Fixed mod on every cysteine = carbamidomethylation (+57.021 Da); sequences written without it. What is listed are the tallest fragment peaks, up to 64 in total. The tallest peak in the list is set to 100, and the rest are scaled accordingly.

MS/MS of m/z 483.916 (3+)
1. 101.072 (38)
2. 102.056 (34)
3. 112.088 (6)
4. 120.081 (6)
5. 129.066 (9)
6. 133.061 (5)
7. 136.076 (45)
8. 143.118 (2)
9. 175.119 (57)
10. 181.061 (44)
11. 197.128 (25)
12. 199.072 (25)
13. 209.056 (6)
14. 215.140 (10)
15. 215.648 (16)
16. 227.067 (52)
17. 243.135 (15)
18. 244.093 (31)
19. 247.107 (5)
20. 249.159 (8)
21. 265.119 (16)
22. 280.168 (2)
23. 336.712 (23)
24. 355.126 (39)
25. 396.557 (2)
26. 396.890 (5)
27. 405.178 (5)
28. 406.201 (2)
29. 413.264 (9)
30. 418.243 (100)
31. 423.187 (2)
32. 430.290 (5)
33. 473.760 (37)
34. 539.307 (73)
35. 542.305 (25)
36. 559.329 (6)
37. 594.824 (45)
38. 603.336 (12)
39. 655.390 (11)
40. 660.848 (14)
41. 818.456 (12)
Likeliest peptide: EDQLEYLEVRR
Estimated confidence: confident, 99%
Backbone bonds with an ion: 8 of 10; From protein: Heat shock protein 83-1 (LMXM_32_0312, E9B3L2); Precursor neutral mass: 1448.726 Da
Interpreted peaks:
ion	m/z
y6^2	418.243
y8^2	539.307
y1	175.119
b2-18	227.067
immonium Y	136.076
y9-17^2	594.824
b3-18	355.126
immonium Q	101.072
y7-18^2	473.760
a1	102.056
internal DQ	244.093
y4-17	542.305
y5^2	336.712
y3^2	215.648
internal LE	243.135
y10^2	660.848
y9^2	603.336
y6-17	818.456
y5-17	655.390
internal LE-28	215.140
y3-17	413.264
immonium R-17	112.088
y4	559.329
y3	430.290
y4^2	280.168

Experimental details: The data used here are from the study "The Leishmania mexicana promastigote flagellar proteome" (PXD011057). Sample origin: Leishmania mexicana MHOM/GT/2001/U1103. Calcium shock and shearing, sucrose gradient centrifugation, 1% octylglucoside soluble/insoluble split; SDS-PAGE lanes cut into eight gel slices, TCEP/iodoacetamide, PNGase F deglycosylation, trypsin digestion, C18 desalting; Ultimate 3000 RSLCnano coupled to Q Exactive Orbitrap. Recorded for this sample: run type: fraction series; time: promastigote stage; material: deflagellated cell bodies; extract: detergent-soluble (1% octylglucoside supernatant); fraction: gel slice 3. Digest: trypsin. The experiment used Q Exactive as its mass spectrometer.